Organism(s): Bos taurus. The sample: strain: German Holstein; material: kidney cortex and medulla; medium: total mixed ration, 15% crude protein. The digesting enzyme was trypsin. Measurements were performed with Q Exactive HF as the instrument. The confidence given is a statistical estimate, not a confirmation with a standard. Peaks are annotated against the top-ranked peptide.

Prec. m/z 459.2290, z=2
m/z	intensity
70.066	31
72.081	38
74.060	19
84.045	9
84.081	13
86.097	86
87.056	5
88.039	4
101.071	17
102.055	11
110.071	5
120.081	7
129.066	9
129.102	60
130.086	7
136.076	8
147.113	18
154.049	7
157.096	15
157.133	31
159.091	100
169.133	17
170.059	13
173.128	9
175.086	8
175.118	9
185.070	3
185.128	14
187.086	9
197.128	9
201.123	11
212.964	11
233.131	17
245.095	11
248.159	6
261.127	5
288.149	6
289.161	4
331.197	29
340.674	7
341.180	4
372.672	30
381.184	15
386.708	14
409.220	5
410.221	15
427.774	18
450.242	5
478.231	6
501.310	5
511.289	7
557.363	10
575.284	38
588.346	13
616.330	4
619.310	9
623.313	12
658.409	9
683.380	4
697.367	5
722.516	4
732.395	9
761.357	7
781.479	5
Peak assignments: {"70.066": "immonium P", "72.081": "immonium V", "84.081": "immonium K-17", "129.102": "a2", "130.086": "y1-17", "147.113": "y1", "157.096": "b2", "159.091": "immonium W", "245.095": "int(PM[Oxidation])", "288.149": "y5^2+", "331.197": "y3", "372.672": "y6-17^2+", "381.184": "y6^2+", "478.231": "y4", "511.289": "y5-64", "575.284": "y5", "697.367": "y6-64", "761.357": "y6"}
Peptide matches:
#1 GVWPM[Oxidation]PSK - highly likely
Mods: oxidation on M5 | Calculated monoisotopic mass: 916.4477 Da | Bonds covered: 5 of 7 | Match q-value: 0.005 | Organism: Bos taurus | Stretches of unproven order: G1-V2, P6-S7